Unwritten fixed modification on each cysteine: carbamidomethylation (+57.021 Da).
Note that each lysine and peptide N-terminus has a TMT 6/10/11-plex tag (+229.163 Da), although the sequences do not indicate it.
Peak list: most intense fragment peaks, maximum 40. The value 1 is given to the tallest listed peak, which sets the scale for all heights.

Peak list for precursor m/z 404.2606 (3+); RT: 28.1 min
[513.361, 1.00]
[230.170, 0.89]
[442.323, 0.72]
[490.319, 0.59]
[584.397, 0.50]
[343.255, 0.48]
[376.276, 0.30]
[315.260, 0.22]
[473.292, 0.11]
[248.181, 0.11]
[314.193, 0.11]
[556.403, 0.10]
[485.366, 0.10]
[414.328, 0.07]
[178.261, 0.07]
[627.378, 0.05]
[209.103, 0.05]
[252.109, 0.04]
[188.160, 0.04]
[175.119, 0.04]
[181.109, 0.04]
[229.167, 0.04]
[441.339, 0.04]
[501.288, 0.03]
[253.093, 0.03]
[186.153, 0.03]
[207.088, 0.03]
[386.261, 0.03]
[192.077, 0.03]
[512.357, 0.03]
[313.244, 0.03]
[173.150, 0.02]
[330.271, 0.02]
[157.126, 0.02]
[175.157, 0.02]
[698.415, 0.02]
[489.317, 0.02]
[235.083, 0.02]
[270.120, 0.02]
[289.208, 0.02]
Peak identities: 181.109 is int(AH-CO); 209.103 is int(AH); 230.170 is cleaved tag; 252.109 is int(HN); 314.193 is y_3++; 315.260 is a_1; 343.255 is b_1; 376.276 is y_1; 414.328 is a_2; 442.323 is b_2; 473.292 is y_2-NH3; 485.366 is a_3; 490.319 is y_2; 513.361 is b_3; 556.403 is a_4; 584.397 is b_4; 627.378 is y_3; 698.415 is y_4
Putative peptide: IVAAHNK (very high, 99%)
Modifications: only the fixed ones
Elemental formula: C49[13C]8H97N13[15N]2O13
Mass error: +0.0 ppm
Matched intensity: 88%
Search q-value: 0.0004
Observed mass: 1209.760 Da
Order not shown by the fragments: none

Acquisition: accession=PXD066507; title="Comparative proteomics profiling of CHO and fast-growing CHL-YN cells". This one is from Cricetulus griseus. Conditions of this sample: tmt channels: CHO-K1-IgG cells, CHL-YN-IgG cells, lung tissue (triplicates); fraction: 24. Proteins were cut into peptides with trypsin. Instrument = Orbitrap Fusion Lumos; fragmentation = HCD.